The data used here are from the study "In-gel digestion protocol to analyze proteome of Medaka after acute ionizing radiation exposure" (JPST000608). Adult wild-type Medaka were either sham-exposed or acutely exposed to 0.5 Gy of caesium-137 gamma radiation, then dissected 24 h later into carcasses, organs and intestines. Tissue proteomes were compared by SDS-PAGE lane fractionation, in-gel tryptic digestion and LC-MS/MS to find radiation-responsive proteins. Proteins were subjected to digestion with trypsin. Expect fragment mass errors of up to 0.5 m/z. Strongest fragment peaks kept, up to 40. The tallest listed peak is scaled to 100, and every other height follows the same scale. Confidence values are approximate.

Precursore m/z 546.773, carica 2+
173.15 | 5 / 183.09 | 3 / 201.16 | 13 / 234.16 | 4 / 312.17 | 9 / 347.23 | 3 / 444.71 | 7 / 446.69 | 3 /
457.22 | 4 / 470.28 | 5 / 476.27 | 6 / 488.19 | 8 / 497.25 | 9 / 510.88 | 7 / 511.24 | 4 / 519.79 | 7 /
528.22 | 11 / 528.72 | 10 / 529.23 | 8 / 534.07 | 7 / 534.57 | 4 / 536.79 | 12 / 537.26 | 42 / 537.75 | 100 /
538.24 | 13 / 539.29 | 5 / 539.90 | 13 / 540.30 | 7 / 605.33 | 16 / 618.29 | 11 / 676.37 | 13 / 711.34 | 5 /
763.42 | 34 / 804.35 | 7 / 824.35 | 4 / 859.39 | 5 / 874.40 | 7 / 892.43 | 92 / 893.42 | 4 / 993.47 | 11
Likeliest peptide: VTESAEELSK
Certainty: secure, 99%
Elemental formula: C45H77N11O20; Explained intensity: 65%; Backbone bonds with an ion: 8 of 9; Observed mass: 1091.531 Da; Stretches of unproven order: S9-K10
Interpreted peaks: parent-H2O++ at 537.75, y8 at 892.43, y7 at 763.42, y5 at 605.33, b2 at 201.16, y6 at 676.37, y9 at 993.47, b3-H2O at 312.17, y9++ at 497.25, b5 at 488.19, y8-H2O at 874.40, y4 at 476.27, b8 at 859.39, a2 at 173.15, b5-H2O at 470.28, y2 at 234.16, y8 13C at 893.42, b2-H2O at 183.09, y8++ at 446.69, y3 at 347.23